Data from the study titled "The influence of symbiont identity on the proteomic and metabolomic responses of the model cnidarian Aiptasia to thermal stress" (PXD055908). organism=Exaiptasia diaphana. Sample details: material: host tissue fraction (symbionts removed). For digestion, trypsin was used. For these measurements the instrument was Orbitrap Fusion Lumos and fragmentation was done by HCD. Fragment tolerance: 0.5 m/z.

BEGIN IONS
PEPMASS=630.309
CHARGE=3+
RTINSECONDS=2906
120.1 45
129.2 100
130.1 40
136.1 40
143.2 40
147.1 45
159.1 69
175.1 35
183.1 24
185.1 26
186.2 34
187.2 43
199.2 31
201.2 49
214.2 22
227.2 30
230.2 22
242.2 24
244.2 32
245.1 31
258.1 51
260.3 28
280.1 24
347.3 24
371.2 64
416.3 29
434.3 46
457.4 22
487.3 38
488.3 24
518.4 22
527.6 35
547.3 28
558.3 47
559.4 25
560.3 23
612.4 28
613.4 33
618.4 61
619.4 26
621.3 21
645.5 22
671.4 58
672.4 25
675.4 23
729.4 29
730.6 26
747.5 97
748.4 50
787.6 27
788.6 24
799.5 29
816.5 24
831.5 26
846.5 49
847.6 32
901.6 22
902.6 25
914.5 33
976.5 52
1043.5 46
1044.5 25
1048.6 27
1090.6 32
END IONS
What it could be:
1. KENDALQDEVEALSAEK 0.99
Modifications: none; Formula: C78H129N21O33; Calculated mass: 1887.9062 Da; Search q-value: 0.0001; Source protein: Uncharacterized protein (A0A913XQA7); Location: 2560-2576; Species: Exaiptasia diaphana; Residues whose order the peaks leave open: K1-E2, N3-D4, A15-E16
Matched peaks:
- y1-18, 129.2
- y1, 147.1
- a2, 230.2
- b4^2+, 244.2
- b2, 258.1
- y3, 347.3
- y4-18, 416.3
- y4, 434.3
- b4, 487.3
- y5, 547.3
- b5, 558.3
- y6, 618.4
- y6 M+1, 619.4
- b6, 671.4
- b6 M+1, 672.4
- y7-18, 729.4
- y7, 747.5
- y7 M+1, 748.4
- b7, 799.5
- y15^2+, 816.5
- y8, 846.5
- y8 M+1, 847.6
- b8, 914.5
- b9, 1043.5
- b9 M+1, 1044.5
- y10, 1090.6